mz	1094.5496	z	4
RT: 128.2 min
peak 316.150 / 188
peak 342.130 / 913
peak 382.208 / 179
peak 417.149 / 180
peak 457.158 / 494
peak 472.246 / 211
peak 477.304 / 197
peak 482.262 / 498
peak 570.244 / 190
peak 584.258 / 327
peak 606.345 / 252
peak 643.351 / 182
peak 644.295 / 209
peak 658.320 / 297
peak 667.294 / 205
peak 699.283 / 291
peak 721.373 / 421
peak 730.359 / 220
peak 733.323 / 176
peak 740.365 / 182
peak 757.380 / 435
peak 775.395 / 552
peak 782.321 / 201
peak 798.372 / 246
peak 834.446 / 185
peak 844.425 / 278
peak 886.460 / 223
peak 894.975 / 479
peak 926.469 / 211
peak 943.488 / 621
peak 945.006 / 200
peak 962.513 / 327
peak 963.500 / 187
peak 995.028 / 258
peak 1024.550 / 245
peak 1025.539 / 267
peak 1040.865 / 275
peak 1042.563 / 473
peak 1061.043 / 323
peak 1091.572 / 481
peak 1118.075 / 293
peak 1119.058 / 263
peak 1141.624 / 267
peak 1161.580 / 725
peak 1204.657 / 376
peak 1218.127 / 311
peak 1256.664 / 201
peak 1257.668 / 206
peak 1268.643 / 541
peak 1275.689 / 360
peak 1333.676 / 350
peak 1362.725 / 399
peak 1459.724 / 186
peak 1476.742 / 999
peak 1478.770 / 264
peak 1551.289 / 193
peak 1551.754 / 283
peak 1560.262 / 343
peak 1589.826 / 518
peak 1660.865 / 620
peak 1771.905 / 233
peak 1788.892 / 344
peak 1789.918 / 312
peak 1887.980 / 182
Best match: VVSIDFNPAVVDPEDLETLSDMTVQAINSALEQIDETTKK
Probability correct: 99%
Chemical formula: C189H308N46O70S; Explained intensity: 75%; Bonds covered: 24 of 39; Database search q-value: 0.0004; Protein's organism: Streptococcus pneumoniae; Residues whose order the peaks leave open: V1-N7, P8-A9, P13-E17, D21-M22, T37-K40
Ions assigned:
peak 316.150 / 188 internal SID
peak 342.130 / 913 internal DPE
peak 382.208 / 179 internal NPAV
peak 417.149 / 180 unassigned
peak 457.158 / 494 internal DPED
peak 472.246 / 211 unassigned
peak 477.304 / 197 y4
peak 482.262 / 498 internal PAVVD
peak 570.244 / 190 unassigned
peak 584.258 / 327 internal PEDLE
peak 606.345 / 252 y5
peak 643.351 / 182 b6-H2O
peak 644.295 / 209 unassigned
peak 658.320 / 297 unassigned
peak 667.294 / 205 unassigned
peak 699.283 / 291 unassigned
peak 721.373 / 421 y6
peak 730.359 / 220 y13-NH3^2
peak 733.323 / 176 unassigned
peak 740.365 / 182 unassigned
peak 757.380 / 435 b7-H2O
peak 775.395 / 552 b7
peak 782.321 / 201 unassigned
peak 798.372 / 246 unassigned
peak 834.446 / 185 y7
peak 844.425 / 278 unassigned
peak 886.460 / 223 y16-NH3^2
peak 894.975 / 479 y16^2
peak 926.469 / 211 b9-NH3
peak 943.488 / 621 b9
peak 945.006 / 200 unassigned
peak 962.513 / 327 y8
peak 963.500 / 187 unassigned
peak 995.028 / 258 y18^2
peak 1024.550 / 245 b10-H2O
peak 1025.539 / 267 b10-NH3
peak 1040.865 / 275 unassigned
peak 1042.563 / 473 b10
peak 1061.043 / 323 unassigned
peak 1091.572 / 481 y9
peak 1118.075 / 293 y20^2
peak 1119.058 / 263 unassigned
peak 1141.624 / 267 b11
peak 1161.580 / 725 y21^2
peak 1204.657 / 376 y10
peak 1218.127 / 311 y22^2
peak 1256.664 / 201 b12
peak 1257.668 / 206 y11-H2O
peak 1268.643 / 541 y23^2
peak 1275.689 / 360 y11
peak 1333.676 / 350 unassigned
peak 1362.725 / 399 y12
peak 1459.724 / 186 y13-NH3
peak 1476.742 / 999 y13
peak 1478.770 / 264 unassigned
peak 1551.289 / 193 y28-H2O^2
peak 1551.754 / 283 y28-NH3^2
peak 1560.262 / 343 y28^2
peak 1589.826 / 518 y14
peak 1660.865 / 620 y15
peak 1771.905 / 233 y16-NH3
peak 1788.892 / 344 unassigned
peak 1789.918 / 312 unassigned
peak 1887.980 / 182 y17

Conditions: The material is from Streptococcus pneumoniae D39. Digestion of the proteins employed trypsin. MS instrument: Orbitrap Exploris 480.